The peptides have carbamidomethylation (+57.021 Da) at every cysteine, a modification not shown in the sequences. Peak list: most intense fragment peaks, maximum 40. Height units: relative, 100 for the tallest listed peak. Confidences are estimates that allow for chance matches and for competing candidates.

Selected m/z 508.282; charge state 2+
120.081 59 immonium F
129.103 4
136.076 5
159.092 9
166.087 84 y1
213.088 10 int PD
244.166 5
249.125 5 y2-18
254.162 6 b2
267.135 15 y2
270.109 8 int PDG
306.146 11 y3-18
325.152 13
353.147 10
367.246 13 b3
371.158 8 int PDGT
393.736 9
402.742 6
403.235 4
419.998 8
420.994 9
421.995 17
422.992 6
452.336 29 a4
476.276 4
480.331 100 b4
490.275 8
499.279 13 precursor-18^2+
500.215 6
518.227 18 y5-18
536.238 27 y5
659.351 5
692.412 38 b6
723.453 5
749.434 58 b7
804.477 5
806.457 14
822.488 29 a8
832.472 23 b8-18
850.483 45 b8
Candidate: RPLLPDGTF, probability 99%
Modified residues: none | Molecular formula: C47H74N12O13 | Theoretical neutral mass: 1014.5498 Da | Explained intensity: 80% | Bonds covered: 6 of 8 | From protein: Histone-lysine N-methyltransferase SETD5 (SETD5, Q9C0A6) | Organism: Homo sapiens | Order not shown by the fragments: R1-P2, P5-D6

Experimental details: Biological source: Homo sapiens. Sample details: strain: HEK293T; material: cells, anti-FLAG immunoprecipitate (SETD5 gel band); genotype: Flag-SETD5 and OGT overexpression; treatment: Thiamet-G (OGA inhibitor); extract: anti-FLAG immunoprecipitation, in-gel tryptic digest. For digestion, trypsin was used. For these measurements the instrument was Orbitrap Fusion Lumos and fragmentation was done by HCD.